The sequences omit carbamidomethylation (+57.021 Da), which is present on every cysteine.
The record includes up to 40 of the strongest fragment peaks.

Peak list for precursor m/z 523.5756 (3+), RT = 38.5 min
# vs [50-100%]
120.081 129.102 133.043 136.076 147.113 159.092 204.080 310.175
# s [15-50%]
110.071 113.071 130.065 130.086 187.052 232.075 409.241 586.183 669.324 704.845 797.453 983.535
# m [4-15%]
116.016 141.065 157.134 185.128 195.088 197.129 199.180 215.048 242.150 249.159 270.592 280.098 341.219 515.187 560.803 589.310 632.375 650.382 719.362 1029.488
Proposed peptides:
1) CACGHWFQLVYK (very high)
Monoisotopic mass: 1567.7064 Da; Share of listed intensity explained: 83%; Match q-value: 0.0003; Stretches of unproven order: Q8-L9
What each peak is: 136.08 is Y immonium, 310.18 is y(2), 147.11 is y(1), 159.09 is W immonium, 204.08 is a(2), 129.10 is y(1)-18, 133.04 is a(1), 120.08 is F immonium, 130.09 is y(1)-17, 110.07 is H immonium, 797.45 is y(6), 669.32 is y(10)^2+, 704.85 is y(11)^2+, 586.18 is b(5), 232.08 is b(2), 409.24 is y(3), 983.54 is y(7), 589.31 is y(9)^2+, 650.38 is y(5), 515.19 is b(8)-18^2+, 560.80 is y(8)^2+, 195.09 is internal GH, 341.22 is internal QLV, 242.15 is internal QL

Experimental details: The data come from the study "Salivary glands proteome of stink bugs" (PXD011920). Comparative proteomics of salivary glands from two phytophagous stink bugs, the invasive brown marmorated stink bug and the native southern green stink bug, to characterise salivary proteins potentially involved in plant-insect interactions. Salivary glands were dissected from mature females of each species and analysed by LC-MS/MS. Sample details: material: salivary glands (mature females); extract: soluble protein, trypsin digest. The peptides result from digestion with trypsin. For these measurements the instrument was Q Exactive Plus.